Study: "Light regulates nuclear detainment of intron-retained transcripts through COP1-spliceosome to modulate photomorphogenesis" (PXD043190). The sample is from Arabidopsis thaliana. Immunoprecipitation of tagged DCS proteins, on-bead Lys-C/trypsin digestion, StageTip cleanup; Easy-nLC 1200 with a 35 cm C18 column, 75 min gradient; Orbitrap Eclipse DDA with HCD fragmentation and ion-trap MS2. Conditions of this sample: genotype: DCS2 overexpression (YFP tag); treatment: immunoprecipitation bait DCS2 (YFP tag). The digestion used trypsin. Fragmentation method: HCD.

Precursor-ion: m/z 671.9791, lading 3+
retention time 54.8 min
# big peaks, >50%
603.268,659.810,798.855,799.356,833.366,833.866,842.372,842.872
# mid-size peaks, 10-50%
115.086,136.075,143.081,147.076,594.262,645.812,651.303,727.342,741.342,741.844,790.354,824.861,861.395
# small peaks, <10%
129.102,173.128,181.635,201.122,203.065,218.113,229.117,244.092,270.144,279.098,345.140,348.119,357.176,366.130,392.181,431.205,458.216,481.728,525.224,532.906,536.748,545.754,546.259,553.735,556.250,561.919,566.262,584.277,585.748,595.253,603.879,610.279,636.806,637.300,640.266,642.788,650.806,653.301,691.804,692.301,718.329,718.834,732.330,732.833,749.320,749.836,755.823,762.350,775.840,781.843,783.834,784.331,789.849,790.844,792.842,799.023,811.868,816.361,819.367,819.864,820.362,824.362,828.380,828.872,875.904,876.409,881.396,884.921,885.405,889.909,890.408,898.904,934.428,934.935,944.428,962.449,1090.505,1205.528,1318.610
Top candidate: VGGTNHSHATQDLYDSIAAG, 0.99
Mods: none
Monoisotopic mass: 2012.9188 Da
Mass error: -1.6 ppm
Neutral mass: 2012.915 Da
Order taken from the database: V1-H6, A19-G20
Peak identities:
115.086	int. AA-CO
129.102	a2
136.075	imm. Y
143.081	int. AA
147.076	y2
173.128	int. SI-CO
201.122	int. SI
203.065	int. DS
218.113	y3
229.117	int. DL
244.092	int. QD
279.098	int. YD
345.140	int. TQD
348.119	int. YDS-H2O
357.176	int. QDL
366.130	int. YDS
392.181	int. DLY
431.205	b9++
481.728	b10++
536.748	b11-H2O++
545.754	b11++
546.259	b11++ isotope
566.262	b6
594.262	b12-H2O++
603.268	b12++
650.806	b13-H2O++
651.303	b13-NH3++
653.301	b7
659.810	b13++
732.330	b14-H2O++
732.833	b14-NH3++
741.342	b14++
741.844	b14++ isotope
789.849	b15-H2O++
790.354	b8
798.855	b15++
799.356	b15++ isotope
833.366	b16-H2O++
833.866	b16-NH3++
842.372	b16++
842.872	b16++ isotope
861.395	b9
889.909	b17-H2O++
890.408	b17-NH3++
898.904	b17++
934.428	b18++
934.935	b18++ isotope
944.428	b10-H2O
962.449	b10
1090.505	b11
1205.528	b12
1318.610	b13